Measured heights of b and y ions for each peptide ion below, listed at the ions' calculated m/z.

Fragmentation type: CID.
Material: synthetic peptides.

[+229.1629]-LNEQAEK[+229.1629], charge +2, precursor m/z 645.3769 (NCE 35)
343.254 Th / 45 [b1]
376.276 Th / 81 [y1]
457.297 Th / 30 [b2]
474.253 Th / 3 [y6^2]
505.318 Th / 37 [y2]
576.355 Th / 54 [y3]
586.340 Th / 77 [b3]
704.414 Th / 59 [y4]
714.398 Th / 46 [b4]
785.435 Th / 33 [b5]
833.457 Th / 30 [y5]
914.478 Th / 72 [b6]
947.500 Th / 100 [y6]

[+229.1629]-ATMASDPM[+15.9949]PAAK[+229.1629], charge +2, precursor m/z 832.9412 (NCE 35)
301.207 Th / 3 [b1]
376.276 Th / 6 [y1]
402.255 Th / 3 [b2]
447.313 Th / 5 [y2]
533.295 Th / 5 [b3]
604.333 Th / 7 [b4]
615.403 Th / 15 [y4]
691.365 Th / 5 [b5]
762.438 Th / 1 [y5]
806.392 Th / 100 [b6]
859.491 Th / 48 [y6]
974.518 Th / 2 [y7]
1050.480 Th / 4 [b8]
1061.550 Th / 3 [y8]
1132.587 Th / 3 [y9]
1218.570 Th / 2 [b10]
1263.627 Th / 2 [y10]
1289.607 Th / 3 [b11]
1364.675 Th / 1 [y11]

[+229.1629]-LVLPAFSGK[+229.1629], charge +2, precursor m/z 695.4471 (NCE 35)
343.254 Th / 21 [b1]
376.276 Th / 2 [y1]
418.247 Th / 1 [y6^2]
433.297 Th / 4 [y2]
442.323 Th / 47 [b2]
520.329 Th / 10 [y3]
555.407 Th / 57 [b3]
652.460 Th / 1 [b4]
667.398 Th / 10 [y4]
723.497 Th / 4 [b5]
738.435 Th / 4 [y5]
835.488 Th / 100 [y6]
870.565 Th / 4 [b6]
948.572 Th / 27 [y7]
957.597 Th / 2 [b7]
1047.640 Th / 17 [y8]

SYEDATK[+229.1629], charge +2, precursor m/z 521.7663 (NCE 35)
251.103 Th / 25 [b2]
376.276 Th / 95 [y1]
380.145 Th / 16 [b3]
396.719 Th / 19 [y5^2]
477.323 Th / 100 [y2]
478.250 Th / 31 [y6^2]
495.172 Th / 31 [b4]
548.361 Th / 39 [y3]
566.209 Th / 58 [b5]
663.387 Th / 36 [y4]
667.257 Th / 37 [b6]
792.430 Th / 25 [y5]